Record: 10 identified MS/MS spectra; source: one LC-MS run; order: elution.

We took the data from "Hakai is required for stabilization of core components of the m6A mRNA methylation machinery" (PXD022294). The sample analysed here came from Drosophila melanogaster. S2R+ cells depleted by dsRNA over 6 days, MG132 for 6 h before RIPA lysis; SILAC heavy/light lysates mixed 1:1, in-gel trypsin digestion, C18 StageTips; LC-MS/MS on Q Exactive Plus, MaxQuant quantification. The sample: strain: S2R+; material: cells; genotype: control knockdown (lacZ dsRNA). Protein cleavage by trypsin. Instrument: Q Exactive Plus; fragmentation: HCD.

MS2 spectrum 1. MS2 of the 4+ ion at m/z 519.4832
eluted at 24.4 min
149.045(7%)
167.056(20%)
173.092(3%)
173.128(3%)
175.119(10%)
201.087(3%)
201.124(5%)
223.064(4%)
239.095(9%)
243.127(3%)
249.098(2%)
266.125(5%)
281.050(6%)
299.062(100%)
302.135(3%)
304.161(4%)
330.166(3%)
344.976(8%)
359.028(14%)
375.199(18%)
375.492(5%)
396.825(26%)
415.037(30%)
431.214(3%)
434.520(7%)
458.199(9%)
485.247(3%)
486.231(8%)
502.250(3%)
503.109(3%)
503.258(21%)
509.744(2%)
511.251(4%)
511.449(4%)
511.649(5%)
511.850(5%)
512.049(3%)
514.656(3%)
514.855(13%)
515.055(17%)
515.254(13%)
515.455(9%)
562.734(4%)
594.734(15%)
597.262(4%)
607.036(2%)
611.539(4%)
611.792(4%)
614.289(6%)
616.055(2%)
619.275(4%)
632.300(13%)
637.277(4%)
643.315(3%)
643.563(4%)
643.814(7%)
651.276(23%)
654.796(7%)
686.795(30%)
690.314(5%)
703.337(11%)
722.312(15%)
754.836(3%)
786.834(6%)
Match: HQHM[+15.9949]HDRDDLAAEQAER, 0.99
Peak annotations: 686.795: b11++; 396.825: b9+++; 651.276: b10++; 503.258: y4; 375.199: y3; 594.734: b9++; 722.312: b12++; 632.300: y5; 703.337: y6; 175.119: y1; 458.199: b11+++; 486.231: y4-NH3; 434.520: b10+++; 786.834: b13++; 614.289: y5-H2O; 266.125: b2; 304.161: y2; 485.247: y4-H2O; 243.127: y4-H2O++; 754.836: y13-NH3++; 249.098: b2-NH3

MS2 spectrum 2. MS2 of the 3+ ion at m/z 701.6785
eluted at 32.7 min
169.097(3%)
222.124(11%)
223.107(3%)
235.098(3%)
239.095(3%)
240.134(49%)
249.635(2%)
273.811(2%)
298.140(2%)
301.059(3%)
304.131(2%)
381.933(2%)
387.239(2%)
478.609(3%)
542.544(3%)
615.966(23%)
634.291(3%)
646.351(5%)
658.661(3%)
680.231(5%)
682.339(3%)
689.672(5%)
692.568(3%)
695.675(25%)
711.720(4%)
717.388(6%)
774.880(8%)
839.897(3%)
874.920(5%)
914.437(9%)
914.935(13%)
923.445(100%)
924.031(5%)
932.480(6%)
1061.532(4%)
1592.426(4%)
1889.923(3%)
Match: EKPAETEEKENTASNANLK, 0.90
Peak annotations: 923.445: y17++; 240.134: b2-H2O; 695.675: p-H2O+++; 615.966: y17+++; 914.935: y17-NH3++; 914.437: y17-H2O++; 774.880: y14++; 717.388: y7; 932.480: y9; 874.920: y16++; 646.351: y6; 1061.532: y10; 634.291: b11-H2O++; 658.661: y18+++; 169.097: b3-H2O++; 298.140: PAE internal

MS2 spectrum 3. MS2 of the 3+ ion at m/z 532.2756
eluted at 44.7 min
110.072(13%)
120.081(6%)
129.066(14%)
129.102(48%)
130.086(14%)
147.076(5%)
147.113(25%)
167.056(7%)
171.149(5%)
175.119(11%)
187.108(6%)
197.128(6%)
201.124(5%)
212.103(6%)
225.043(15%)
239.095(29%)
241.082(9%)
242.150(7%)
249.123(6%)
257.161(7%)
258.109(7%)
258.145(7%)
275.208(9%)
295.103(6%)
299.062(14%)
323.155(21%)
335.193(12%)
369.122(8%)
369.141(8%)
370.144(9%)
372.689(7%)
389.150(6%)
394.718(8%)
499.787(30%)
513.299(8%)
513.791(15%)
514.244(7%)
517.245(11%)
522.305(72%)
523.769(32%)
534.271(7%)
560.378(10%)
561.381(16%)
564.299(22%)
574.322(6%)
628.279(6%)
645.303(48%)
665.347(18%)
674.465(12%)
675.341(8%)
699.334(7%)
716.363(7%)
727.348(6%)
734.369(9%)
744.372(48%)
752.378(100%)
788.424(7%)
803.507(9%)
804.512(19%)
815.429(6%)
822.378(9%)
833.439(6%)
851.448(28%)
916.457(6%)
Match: KQEMQVVSTTQSTK, 0.99
Peak annotations: 752.378: y7; 744.372: b6; 129.102: y1-H2O; 645.303: b5; 851.448: y8; 147.113: y1; 564.299: y5; 323.155: b5++; 665.347: y6; 130.086: y1-NH3; 335.193: y3; 517.245: b4; 734.369: y7-H2O; 258.109: QE internal; 372.689: b6++; 257.161: b2; 389.150: QEM internal; 628.279: b5-NH3; 727.348: b6-NH3; 187.108: VS internal; 120.081: b2-H2O++; 833.439: y8-H2O

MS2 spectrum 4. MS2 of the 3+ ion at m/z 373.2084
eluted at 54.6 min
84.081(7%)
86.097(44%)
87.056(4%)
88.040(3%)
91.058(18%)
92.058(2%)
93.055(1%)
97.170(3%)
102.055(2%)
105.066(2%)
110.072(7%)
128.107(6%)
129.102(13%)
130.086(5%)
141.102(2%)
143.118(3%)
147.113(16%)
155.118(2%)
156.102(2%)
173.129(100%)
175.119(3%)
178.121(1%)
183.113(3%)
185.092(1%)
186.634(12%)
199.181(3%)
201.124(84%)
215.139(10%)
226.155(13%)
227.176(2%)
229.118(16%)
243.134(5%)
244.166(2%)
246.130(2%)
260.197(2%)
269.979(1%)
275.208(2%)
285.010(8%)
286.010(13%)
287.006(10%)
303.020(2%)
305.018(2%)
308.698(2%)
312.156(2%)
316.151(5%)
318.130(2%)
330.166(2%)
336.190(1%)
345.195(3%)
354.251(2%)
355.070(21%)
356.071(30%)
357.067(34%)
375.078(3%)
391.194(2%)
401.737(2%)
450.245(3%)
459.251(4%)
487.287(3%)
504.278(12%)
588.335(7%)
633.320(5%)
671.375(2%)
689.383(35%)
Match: SIDITTDPKK, 0.99
Peak annotations: 173.129: a2; 201.124: b2; 86.097: immonium L/I; 689.383: y6; 229.118: ID internal; 147.113: y1; 129.102: y1-H2O; 226.155: PK internal; 186.634: y3++; 215.139: IT internal; 84.081: immonium K-NH3; 588.335: y5; 130.086: y1-NH3; 316.151: b3; 459.251: y8++; 88.040: immonium D; 183.113: b2-H2O; 345.195: y6++; 487.287: y4; 450.245: y8-H2O++; 330.166: DIT internal; 401.737: y7++; 671.375: y6-H2O; 354.251: y3-H2O; 312.156: DIT-H2O internal; 318.130: TTD internal; 275.208: y2; 178.121: y3-NH3++; 336.190: y6-H2O++

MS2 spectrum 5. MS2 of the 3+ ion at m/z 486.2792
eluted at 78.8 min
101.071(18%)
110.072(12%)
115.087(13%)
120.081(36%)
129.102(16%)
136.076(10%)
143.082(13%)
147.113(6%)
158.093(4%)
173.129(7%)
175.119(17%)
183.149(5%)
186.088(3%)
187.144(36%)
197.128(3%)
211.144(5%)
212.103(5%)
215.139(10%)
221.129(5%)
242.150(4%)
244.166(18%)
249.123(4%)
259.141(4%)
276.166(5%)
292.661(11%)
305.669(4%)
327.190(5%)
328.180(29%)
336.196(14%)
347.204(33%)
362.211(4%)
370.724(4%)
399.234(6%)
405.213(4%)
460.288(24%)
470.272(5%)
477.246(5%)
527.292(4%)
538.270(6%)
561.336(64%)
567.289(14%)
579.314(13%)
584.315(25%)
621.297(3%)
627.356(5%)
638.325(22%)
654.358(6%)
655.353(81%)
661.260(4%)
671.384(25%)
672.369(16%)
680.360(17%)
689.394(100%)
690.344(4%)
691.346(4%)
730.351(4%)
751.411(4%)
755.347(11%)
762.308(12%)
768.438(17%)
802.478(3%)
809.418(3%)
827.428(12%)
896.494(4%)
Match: KAQAANAIQTIATR, 0.99
Peak annotations: 689.394: y6; 655.353: b7; 561.336: y5; 187.144: TI-CO internal; 347.204: y3; 328.180: b7++; 671.384: y6-H2O; 584.315: b6; 460.288: y4; 638.325: b7-NH3; 101.071: immonium Q; 768.438: b8; 175.119: y1; 672.369: y6-NH3; 336.196: y6-H2O++; 567.289: b6-NH3; 115.087: AA-CO internal; 143.082: AA internal; 292.661: b6++; 215.139: TI internal; 399.234: b4; 470.272: b5; 627.356: a7; 276.166: y2; 242.150: IQ internal; 158.093: y1-NH3; 259.141: y2-NH3; 751.411: b8-NH3; 896.494: b9; 197.128: TI-H2O internal; 186.088: AN internal; 802.478: y7

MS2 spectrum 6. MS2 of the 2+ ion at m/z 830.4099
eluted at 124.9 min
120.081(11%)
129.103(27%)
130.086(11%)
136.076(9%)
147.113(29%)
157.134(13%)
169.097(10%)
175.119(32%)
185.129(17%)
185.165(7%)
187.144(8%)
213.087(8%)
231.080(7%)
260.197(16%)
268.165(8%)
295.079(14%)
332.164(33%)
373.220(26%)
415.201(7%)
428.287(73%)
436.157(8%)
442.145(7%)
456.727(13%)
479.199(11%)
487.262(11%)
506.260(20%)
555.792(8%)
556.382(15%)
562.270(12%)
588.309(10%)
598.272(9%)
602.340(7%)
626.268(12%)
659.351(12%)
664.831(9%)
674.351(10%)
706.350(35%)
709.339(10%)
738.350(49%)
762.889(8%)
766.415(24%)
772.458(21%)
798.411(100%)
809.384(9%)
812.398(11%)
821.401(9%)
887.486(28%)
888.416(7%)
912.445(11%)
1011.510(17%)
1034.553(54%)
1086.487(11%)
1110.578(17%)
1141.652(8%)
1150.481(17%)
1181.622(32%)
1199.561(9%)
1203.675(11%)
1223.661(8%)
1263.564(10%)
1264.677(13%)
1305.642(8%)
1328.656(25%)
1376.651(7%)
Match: ALM[+15.9949]M[+15.9949]FFDSEKPALK, 0.99
Peak annotations: 798.411: p-CH4SO++; 428.287: y4; 1034.553: y9; 738.350: y12++; 706.350: y12-CH4SO++; 332.164: b3; 1181.622: y10; 147.113: y1; 887.486: y8; 129.103: y1-H2O; 1328.656: y11; 772.458: y7; 185.129: b2; 260.197: y2; 556.382: y5; 295.079: M[+15.9949]M[+15.9949] internal; 157.134: a2; 626.268: b5; 562.270: b5-CH4SO; 120.081: immonium F; 479.199: b4; 130.086: y1-NH3; 709.339: b6-CH4SO; 169.097: PA internal; 664.831: y11++; 598.272: a5; 821.401: p-H2O++; 268.165: b3-CH4SO; 442.145: M[+15.9949]M[+15.9949]F internal; 415.201: b4-CH4SO

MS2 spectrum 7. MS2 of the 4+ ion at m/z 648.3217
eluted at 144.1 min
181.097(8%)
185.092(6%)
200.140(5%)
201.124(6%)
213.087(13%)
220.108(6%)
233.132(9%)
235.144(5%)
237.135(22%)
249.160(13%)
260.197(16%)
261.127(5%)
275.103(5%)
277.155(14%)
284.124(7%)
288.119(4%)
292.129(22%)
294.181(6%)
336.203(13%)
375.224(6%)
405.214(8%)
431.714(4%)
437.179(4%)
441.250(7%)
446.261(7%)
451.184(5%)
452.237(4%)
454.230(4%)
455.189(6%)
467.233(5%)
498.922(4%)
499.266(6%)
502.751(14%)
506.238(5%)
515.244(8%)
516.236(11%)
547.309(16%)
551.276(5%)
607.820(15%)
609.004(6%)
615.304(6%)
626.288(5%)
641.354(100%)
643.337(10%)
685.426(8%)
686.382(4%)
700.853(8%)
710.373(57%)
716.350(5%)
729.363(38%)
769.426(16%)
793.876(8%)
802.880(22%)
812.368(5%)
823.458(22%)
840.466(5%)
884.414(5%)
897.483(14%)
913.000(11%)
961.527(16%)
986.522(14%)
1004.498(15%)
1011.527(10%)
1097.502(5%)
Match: VHVYPEHAAPLADGM[+15.9949]YLYTADLK, 0.99
Peak annotations: 710.373: y6; 729.363: b14++; 237.135: b2; 823.458: y7; 802.880: b15++; 547.309: y5; 260.197: y2; 607.820: b11++; 1004.498: b9; 986.522: y8; 277.155: YL internal; 502.751: b9++; 249.160: YL-CO internal; 336.203: b3; 643.337: b12++; 700.853: b13++; 446.261: y4; 499.266: b4; 375.224: y3; 451.184: YTAD internal; 884.414: b16++; 467.233: b8++; 551.276: b10++; 506.238: PEHAA internal; 288.119: TAD internal; 454.230: PLADG internal; 431.714: b7++

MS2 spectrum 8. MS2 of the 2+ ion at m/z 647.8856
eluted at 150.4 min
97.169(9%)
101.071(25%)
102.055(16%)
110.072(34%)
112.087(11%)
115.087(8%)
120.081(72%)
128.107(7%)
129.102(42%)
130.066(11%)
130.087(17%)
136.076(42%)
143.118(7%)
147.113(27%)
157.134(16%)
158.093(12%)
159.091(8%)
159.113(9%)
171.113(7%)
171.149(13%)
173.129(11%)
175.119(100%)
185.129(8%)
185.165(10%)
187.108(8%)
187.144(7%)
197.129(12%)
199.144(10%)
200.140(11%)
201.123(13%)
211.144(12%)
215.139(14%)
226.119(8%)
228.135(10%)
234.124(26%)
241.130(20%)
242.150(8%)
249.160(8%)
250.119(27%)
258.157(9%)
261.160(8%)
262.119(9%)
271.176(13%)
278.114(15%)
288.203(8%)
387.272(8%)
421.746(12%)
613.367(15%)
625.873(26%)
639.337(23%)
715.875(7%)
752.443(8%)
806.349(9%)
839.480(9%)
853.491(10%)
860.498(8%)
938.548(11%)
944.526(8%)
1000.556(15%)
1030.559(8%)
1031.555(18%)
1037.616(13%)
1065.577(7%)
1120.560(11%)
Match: TRVVSGFIFLR, 0.99
Peak annotations: 175.119: y1; 120.081: immonium F; 241.130: b2-NH3; 1037.616: y9; 271.176: y2-NH3; 421.746: b8-H2O++; 158.093: y1-NH3; 112.087: immonium R-NH3; 938.548: y8; 258.157: b2; 839.480: y7; 288.203: y2; 752.443: y6; 860.498: b8

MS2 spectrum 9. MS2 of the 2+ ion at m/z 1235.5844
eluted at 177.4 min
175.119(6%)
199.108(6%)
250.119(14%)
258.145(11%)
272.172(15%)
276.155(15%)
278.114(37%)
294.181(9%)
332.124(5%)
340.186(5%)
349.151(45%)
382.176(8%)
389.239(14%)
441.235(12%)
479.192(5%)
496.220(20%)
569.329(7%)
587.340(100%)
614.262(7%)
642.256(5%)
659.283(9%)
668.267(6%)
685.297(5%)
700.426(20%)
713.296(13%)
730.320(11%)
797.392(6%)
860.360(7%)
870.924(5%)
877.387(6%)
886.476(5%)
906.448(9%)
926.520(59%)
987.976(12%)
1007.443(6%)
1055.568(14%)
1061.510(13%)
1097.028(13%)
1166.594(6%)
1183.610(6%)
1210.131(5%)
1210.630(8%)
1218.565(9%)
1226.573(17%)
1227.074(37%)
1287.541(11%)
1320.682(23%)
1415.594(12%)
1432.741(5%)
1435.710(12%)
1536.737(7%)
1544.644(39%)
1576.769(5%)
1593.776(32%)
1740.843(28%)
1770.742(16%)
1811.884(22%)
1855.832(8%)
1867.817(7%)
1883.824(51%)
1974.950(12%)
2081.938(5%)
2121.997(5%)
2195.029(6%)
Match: NYAFYAFGTDHQEPELPTIEK, 0.99
Peak annotations: 587.340: y5; 926.520: y8; 1883.824: b16; 349.151: b3; 1544.644: b13; 278.114: b2; 1227.074: p-NH3++; 1593.776: y14; 1740.843: y15; 1320.682: y11; 1811.884: y16; 700.426: y6; 496.220: b4; 1226.573: p-H2O++; 1770.742: b15; 276.155: y2; 389.239: y3; 1055.568: y9; 250.119: a2; 1097.028: y19++; 713.296: b6-NH3; 1061.510: y18++; 1974.950: y17; 441.235: ELPT internal; 1435.710: y12; 1415.594: b12; 987.976: y17++; 1287.541: b11; 730.320: b6; 258.145: y2-H2O; 659.283: b5; 906.448: y16++; 382.176: YAF internal; 1855.832: a16; 569.329: y5-H2O; 860.360: b7-NH3; 877.387: b7; 1166.594: y10-NH3; 1183.610: y10; 199.108: PT internal; 797.392: y14++; 2121.997: y18; 332.124: b3-NH3; 340.186: PEL internal; 479.192: b4-NH3; 870.924: y15++; 642.256: b5-NH3; 2081.938: b18

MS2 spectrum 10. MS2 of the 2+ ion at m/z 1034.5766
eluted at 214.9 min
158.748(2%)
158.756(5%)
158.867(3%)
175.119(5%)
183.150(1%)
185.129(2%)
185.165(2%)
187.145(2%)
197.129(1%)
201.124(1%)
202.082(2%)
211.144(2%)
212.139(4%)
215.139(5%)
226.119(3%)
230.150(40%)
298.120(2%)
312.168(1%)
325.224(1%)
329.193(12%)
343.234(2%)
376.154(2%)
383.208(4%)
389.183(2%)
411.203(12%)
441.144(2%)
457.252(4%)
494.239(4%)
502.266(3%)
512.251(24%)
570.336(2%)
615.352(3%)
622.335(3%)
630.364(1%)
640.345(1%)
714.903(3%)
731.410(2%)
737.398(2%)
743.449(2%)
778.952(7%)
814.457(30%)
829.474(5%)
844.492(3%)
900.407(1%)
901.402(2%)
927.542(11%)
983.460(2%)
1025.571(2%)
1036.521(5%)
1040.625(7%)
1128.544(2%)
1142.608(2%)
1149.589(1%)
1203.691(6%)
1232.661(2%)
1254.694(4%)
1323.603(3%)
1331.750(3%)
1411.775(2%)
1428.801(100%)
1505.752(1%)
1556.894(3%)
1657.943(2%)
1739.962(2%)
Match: [-17.0265]-QWITKPQYLLPFLQPGR, 0.99
Peak annotations: 1428.801: y12; 230.150: TK internal; 814.457: y7; 512.251: b4; 329.193: y3; 411.203: b3; 927.542: y8; 778.952: y13++; 1040.625: y9; 1203.691: y10; 829.474: y14++; 175.119: y1; 215.139: IT internal; 383.208: a3; 212.139: TK-H2O internal; 457.252: y4; 1254.694: b10; 494.239: b4-H2O; 502.266: PQYL internal; 615.352: PQYLL internal; 1331.750: y11; 714.903: y12++; 226.119: PQ internal; 1556.894: y13; 622.335: b5-H2O; 1739.962: b14; 343.234: ITK internal; 389.183: PQY internal; 298.120: b2; 187.145: IT-CO internal; 570.336: y5; 1657.943: y14; 1411.775: y12-NH3; 1025.571: p-H2O++; 737.398: b6; 211.144: LP internal; 325.224: ITK-H2O internal; 312.168: y3-NH3; 183.150: LP-CO internal; 197.129: IT-H2O internal; 640.345: b5